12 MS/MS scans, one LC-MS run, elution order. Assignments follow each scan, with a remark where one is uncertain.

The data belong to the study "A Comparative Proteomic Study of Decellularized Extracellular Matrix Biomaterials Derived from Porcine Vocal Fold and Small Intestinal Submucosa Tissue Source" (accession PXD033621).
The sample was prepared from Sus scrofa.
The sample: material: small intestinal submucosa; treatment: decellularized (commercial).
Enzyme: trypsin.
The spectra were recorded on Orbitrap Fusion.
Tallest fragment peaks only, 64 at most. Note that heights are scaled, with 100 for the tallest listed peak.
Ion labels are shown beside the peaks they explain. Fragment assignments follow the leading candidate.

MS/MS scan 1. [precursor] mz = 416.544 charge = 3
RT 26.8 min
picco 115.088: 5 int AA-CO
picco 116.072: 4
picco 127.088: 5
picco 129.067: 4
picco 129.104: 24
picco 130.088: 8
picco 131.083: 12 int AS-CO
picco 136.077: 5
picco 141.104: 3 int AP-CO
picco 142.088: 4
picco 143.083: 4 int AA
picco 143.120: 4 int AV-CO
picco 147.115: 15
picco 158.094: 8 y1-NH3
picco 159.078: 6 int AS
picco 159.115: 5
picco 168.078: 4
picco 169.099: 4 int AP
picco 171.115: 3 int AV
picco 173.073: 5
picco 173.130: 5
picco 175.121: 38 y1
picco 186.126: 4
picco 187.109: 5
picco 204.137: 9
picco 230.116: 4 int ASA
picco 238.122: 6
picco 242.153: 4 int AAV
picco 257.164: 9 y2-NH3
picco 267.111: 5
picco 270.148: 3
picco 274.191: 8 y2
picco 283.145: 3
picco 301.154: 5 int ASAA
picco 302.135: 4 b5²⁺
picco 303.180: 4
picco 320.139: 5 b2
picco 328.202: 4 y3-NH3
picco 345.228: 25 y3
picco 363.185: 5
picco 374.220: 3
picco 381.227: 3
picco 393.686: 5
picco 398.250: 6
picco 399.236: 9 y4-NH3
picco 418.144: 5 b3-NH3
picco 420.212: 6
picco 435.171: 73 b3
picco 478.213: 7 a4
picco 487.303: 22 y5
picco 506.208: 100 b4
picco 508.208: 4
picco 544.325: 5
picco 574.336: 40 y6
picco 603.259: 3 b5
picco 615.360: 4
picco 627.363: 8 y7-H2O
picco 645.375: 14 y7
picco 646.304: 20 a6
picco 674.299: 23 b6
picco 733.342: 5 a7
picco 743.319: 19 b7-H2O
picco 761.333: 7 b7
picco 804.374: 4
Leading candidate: RM(diox)DAPASAAAVR 85%

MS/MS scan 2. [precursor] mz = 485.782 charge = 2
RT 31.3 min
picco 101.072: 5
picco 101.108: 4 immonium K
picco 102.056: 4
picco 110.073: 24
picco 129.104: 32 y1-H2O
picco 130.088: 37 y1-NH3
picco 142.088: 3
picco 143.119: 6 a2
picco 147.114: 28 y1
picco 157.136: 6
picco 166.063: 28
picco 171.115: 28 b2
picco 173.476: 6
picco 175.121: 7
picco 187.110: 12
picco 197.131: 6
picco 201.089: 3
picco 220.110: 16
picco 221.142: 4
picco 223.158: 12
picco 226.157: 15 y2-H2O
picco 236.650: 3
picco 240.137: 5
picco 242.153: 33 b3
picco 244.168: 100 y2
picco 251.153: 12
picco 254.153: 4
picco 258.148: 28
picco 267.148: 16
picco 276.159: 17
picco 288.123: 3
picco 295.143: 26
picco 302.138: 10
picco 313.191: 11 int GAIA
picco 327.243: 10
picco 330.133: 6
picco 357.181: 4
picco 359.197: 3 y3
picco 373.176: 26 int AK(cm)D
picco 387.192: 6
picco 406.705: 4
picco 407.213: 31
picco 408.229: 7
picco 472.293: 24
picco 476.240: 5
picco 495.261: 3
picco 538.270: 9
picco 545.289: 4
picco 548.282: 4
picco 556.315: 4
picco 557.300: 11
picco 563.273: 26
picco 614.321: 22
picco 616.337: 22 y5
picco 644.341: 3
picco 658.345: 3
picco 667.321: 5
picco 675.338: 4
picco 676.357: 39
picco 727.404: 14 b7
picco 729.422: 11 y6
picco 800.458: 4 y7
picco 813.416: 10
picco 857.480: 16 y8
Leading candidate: LGAIAK(cm)DPK 75%

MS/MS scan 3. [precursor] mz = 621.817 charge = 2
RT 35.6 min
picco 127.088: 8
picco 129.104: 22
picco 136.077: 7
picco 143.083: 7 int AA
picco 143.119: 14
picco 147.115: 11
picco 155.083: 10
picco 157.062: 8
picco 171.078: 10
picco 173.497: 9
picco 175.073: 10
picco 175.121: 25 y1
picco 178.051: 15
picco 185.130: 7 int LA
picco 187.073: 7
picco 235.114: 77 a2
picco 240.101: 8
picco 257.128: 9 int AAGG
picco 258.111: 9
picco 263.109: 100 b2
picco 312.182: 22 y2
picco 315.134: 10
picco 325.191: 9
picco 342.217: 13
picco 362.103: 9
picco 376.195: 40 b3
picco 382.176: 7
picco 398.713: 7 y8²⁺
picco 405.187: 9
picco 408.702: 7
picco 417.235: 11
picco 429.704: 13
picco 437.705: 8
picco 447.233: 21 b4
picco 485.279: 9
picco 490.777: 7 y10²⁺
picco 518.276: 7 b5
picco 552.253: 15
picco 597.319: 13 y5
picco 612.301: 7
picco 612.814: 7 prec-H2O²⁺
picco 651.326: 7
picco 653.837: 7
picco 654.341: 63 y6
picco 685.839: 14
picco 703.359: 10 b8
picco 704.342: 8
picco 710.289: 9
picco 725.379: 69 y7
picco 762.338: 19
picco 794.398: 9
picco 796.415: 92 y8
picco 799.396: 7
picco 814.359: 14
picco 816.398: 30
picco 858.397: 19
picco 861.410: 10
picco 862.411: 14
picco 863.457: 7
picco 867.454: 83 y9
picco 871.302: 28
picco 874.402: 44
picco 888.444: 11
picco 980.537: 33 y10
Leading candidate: M(diox)VLAAAGGVEHR 85%

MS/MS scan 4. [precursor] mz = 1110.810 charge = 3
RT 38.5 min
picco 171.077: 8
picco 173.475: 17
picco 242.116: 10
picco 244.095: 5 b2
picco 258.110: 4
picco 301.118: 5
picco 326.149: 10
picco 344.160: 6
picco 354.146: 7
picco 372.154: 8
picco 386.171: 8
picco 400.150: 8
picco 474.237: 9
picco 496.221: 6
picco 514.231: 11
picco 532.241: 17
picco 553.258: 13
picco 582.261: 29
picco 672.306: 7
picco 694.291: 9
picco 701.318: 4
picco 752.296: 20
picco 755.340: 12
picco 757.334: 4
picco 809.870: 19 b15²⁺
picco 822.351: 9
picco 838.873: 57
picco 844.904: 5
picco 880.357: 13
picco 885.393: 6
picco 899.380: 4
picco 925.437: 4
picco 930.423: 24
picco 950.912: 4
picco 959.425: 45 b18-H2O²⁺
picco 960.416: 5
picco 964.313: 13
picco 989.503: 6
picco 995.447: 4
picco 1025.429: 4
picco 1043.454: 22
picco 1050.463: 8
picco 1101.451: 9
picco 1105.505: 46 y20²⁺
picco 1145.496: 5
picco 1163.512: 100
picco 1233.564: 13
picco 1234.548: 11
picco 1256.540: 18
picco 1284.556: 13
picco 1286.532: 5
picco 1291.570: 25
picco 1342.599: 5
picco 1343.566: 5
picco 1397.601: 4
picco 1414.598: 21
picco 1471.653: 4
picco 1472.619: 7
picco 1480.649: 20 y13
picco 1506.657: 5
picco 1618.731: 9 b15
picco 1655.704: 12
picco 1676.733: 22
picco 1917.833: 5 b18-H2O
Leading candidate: NEC(cm)EASAKVENSGLQETSEASEDC(cm)GKNLNR isolated at M+2 40%

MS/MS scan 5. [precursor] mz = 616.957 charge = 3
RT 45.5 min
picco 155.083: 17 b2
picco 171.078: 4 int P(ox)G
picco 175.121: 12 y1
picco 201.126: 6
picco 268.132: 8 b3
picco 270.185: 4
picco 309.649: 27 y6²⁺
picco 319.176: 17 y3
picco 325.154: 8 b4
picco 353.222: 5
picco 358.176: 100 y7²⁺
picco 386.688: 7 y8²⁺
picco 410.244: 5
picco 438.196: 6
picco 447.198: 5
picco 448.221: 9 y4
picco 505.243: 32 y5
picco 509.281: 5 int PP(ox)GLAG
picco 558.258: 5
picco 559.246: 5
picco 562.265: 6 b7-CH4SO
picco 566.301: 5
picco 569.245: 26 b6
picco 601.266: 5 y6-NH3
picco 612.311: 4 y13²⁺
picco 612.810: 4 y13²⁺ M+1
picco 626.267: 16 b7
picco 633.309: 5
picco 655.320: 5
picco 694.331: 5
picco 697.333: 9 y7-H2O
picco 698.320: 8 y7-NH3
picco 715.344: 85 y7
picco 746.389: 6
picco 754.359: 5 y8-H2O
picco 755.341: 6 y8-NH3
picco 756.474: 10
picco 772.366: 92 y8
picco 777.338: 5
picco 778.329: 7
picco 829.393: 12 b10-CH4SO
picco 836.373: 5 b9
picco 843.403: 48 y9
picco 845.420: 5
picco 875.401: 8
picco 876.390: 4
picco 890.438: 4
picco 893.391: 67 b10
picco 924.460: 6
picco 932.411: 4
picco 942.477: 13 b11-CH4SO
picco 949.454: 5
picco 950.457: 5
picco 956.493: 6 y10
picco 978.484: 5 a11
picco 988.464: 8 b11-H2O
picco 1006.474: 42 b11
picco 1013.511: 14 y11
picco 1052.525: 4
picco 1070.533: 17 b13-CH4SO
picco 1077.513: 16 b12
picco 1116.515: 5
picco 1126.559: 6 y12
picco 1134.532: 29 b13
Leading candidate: GPP(ox)GPM(ox)GPP(ox)GLAGPP(ox)GESGR 40%; or GPP(ox)GP(ox)MGPP(ox)GLAGPP(ox)GESGR 30%
Too few site-determining ions to place the modification firmly.

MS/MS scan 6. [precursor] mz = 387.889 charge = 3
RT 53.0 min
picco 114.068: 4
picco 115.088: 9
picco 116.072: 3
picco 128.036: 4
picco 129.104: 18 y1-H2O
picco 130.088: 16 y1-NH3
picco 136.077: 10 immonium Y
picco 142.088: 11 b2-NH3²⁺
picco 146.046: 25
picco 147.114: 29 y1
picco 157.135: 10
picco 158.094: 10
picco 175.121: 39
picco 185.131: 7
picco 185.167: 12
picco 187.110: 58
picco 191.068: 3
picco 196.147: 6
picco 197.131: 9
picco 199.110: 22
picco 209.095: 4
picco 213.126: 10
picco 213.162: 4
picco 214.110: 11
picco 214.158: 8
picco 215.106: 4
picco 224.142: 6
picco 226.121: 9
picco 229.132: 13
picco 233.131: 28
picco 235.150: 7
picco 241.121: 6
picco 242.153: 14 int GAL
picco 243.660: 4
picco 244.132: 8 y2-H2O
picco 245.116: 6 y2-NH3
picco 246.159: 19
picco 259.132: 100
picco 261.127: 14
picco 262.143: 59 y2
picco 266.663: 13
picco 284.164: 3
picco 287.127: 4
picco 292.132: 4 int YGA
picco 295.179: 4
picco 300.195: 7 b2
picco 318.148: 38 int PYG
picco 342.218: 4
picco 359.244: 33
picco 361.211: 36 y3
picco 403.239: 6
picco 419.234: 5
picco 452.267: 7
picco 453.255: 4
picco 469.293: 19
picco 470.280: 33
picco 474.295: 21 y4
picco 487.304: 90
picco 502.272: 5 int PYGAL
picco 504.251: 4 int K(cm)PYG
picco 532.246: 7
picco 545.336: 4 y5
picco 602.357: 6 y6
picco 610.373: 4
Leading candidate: LK(cm)PYGALVDK 75%

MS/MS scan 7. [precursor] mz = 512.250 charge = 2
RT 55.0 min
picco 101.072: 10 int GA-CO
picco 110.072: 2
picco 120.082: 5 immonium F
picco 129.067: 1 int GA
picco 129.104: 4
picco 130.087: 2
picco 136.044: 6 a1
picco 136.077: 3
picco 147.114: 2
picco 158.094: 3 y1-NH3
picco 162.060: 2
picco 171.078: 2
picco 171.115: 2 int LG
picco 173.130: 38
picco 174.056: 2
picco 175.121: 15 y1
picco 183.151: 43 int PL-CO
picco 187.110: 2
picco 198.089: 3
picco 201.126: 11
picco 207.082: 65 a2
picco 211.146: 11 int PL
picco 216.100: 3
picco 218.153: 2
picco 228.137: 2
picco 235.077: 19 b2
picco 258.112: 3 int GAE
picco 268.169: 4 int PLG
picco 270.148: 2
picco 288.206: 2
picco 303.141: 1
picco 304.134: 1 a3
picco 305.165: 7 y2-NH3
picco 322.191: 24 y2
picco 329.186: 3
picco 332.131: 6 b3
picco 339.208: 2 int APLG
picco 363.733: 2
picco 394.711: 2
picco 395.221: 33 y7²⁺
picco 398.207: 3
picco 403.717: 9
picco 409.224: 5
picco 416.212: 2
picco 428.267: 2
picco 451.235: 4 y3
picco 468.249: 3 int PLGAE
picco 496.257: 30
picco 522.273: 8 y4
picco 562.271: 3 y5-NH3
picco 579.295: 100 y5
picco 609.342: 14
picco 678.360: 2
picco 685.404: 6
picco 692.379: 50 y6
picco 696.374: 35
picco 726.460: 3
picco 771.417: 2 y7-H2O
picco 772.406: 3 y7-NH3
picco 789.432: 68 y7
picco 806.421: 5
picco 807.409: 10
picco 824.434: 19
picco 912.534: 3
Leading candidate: M(diox)APLGAEFR 80%

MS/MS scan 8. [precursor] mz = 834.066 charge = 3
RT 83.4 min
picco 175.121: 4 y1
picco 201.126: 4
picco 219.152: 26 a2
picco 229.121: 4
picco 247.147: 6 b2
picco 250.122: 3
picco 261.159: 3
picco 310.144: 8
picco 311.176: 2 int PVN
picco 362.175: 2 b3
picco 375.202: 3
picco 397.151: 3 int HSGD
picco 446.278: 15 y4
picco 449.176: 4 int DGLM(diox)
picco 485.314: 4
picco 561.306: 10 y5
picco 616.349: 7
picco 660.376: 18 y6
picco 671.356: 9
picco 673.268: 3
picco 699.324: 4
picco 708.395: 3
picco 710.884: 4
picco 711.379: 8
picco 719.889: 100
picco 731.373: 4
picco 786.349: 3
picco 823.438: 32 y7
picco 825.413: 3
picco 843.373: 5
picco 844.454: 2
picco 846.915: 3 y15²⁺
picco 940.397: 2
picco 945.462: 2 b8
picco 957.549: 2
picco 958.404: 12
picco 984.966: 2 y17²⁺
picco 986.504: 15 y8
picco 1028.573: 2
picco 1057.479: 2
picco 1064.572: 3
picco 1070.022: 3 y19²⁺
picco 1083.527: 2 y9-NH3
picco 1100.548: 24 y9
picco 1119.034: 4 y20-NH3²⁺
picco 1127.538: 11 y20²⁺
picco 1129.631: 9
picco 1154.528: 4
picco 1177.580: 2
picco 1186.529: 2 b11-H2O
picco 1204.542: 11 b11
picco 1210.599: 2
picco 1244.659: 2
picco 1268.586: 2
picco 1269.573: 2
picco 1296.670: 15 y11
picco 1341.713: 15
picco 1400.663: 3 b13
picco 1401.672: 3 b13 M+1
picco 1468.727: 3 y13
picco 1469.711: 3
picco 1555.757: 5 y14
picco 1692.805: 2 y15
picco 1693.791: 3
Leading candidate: FVDGLM(diox)IHSGDPVNYYVDTAVR 90%

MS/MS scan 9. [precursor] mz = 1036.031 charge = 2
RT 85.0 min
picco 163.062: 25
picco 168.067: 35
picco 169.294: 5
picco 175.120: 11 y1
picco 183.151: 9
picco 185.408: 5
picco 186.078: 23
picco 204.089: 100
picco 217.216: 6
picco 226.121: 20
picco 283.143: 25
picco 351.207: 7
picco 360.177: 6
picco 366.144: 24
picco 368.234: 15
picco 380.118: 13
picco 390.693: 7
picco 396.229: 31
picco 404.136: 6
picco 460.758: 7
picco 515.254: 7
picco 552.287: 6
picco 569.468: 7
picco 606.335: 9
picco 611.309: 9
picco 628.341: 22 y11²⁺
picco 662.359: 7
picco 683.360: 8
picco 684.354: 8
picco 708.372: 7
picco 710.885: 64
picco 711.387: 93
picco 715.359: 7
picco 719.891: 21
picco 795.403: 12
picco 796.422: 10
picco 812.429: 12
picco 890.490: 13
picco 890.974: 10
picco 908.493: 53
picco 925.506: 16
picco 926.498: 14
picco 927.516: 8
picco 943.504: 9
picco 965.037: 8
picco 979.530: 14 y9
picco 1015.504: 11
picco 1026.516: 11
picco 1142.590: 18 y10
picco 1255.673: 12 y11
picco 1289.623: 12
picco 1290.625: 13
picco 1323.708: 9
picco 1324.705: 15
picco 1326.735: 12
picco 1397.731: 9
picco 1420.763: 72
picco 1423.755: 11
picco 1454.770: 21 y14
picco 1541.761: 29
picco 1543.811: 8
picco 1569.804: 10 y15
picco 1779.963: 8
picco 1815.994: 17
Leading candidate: M(ox)KP(ox)LDGAALYTGSALEFVR 40%

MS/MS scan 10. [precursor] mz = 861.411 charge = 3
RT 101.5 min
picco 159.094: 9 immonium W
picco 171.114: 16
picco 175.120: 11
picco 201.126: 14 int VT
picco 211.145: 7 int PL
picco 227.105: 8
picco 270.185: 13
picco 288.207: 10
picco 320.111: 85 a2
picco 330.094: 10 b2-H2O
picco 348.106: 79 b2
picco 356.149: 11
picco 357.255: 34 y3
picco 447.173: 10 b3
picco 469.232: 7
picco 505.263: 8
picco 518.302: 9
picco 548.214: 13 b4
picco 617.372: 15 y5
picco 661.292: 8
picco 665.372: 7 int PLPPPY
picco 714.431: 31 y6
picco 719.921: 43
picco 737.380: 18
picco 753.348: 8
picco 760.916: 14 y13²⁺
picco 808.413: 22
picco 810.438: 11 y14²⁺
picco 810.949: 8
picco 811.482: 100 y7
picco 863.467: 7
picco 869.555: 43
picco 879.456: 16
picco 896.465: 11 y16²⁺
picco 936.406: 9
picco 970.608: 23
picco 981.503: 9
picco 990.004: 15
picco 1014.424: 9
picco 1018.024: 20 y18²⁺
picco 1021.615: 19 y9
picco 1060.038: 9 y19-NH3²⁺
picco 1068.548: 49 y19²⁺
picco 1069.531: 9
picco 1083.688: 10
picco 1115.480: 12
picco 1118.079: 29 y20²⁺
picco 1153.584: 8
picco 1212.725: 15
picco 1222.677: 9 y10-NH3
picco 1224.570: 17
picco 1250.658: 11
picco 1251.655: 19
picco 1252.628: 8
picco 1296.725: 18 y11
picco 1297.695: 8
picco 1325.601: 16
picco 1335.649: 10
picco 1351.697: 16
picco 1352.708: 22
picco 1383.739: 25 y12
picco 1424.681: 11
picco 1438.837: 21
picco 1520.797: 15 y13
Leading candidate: C(cm)WVTGWGDVHSGW(diox)PLPPPYPLK 85%

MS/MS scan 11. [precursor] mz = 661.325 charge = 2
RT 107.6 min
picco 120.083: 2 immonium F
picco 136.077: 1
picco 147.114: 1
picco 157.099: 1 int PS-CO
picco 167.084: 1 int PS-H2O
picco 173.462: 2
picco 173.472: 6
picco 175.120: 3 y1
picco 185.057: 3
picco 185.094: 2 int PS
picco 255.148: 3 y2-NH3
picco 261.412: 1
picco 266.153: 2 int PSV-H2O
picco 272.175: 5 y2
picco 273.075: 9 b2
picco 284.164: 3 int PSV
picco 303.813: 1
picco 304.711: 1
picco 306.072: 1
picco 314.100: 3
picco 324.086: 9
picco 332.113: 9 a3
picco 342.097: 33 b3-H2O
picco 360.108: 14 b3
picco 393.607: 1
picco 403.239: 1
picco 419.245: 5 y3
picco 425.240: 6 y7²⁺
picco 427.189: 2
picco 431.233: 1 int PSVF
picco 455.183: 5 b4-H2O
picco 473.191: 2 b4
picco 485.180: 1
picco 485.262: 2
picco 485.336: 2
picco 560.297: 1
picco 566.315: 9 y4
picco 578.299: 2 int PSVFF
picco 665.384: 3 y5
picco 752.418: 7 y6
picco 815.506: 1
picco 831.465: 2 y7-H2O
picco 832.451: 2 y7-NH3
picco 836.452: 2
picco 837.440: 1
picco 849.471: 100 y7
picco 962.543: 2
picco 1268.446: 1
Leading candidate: (fo)-EDSLPSVFFPR 85%

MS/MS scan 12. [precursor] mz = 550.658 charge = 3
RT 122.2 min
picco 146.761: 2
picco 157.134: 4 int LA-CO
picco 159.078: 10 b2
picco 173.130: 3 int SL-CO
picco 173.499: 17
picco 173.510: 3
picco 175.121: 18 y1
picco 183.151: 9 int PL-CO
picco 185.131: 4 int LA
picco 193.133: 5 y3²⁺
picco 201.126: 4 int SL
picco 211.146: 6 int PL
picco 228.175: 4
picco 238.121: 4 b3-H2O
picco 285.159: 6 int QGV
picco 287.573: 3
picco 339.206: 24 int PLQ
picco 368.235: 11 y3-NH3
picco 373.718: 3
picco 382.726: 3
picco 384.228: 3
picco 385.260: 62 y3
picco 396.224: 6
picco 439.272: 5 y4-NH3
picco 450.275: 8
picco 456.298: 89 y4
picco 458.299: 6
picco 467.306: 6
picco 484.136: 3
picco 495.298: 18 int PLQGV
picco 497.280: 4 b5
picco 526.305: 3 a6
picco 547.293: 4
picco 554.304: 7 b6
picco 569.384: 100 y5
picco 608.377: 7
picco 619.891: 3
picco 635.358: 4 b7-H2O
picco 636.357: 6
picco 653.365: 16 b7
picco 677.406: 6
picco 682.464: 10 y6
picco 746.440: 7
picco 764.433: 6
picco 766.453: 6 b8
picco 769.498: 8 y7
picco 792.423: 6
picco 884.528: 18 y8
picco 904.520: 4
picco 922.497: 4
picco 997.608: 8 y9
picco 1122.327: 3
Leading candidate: ASPLQGVLS(fo)SLLAPLR 85%